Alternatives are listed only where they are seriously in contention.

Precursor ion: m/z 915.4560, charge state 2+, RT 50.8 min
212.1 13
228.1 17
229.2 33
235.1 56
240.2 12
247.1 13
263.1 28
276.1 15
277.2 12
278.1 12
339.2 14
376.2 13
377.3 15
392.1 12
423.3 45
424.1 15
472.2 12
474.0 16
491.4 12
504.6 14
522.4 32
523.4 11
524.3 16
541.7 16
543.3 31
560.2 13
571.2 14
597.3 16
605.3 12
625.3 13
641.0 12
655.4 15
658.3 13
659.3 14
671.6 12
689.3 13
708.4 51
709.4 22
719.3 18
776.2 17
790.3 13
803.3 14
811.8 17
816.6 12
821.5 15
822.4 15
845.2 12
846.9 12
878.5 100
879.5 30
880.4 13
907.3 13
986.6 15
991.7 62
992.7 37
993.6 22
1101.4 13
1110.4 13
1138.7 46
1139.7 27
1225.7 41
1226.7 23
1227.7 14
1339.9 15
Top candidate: VYNNNSFLGLGEVFEK
Chance of being right: 99%
PTMs: none | Theoretical neutral mass: 1828.8996 Da | Share of listed intensity explained: 54% | Cleavages seen: 12 of 15 | Taxon: Ruminiclostridium cellulolyticum | Order taken from the database: V1-Y2, G11-E12, E15-K16
Identified fragments:
* 235.1 = a2
* 263.1 = b2
* 276.1 = y2
* 377.3 = b3
* 423.3 = y3
* 424.1 = y3 isotope
* 491.4 = b4
* 522.4 = y4
* 523.4 = y4 isotope
* 605.3 = b5
* 708.4 = y6
* 709.4 = y6 isotope
* 821.5 = y7
* 822.4 = b7-NH3
* 878.5 = y8
* 879.5 = y8 isotope
* 991.7 = y9
* 992.7 = y9 isotope
* 1138.7 = y10
* 1139.7 = y10 isotope
* 1225.7 = y11
* 1226.7 = y11 isotope
* 1339.9 = y12

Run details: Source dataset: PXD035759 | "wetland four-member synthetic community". Sample details: organism: Ruminiclostridium cellulolyticum + Desulfovibrio vulgaris + Methanospirillum hungatei + Methanosaeta concilii; strain: H10 + Hildenborough + JF-1 + GP6; material: cells (quad-culture cell pellet); medium: modified VM medium with 10 g/L cellulose. Protein cleavage by trypsin. Note that the data were acquired on LTQ Orbitrap Elite with HCD fragmentation. Fragment m/z values are accurate only to about 0.5.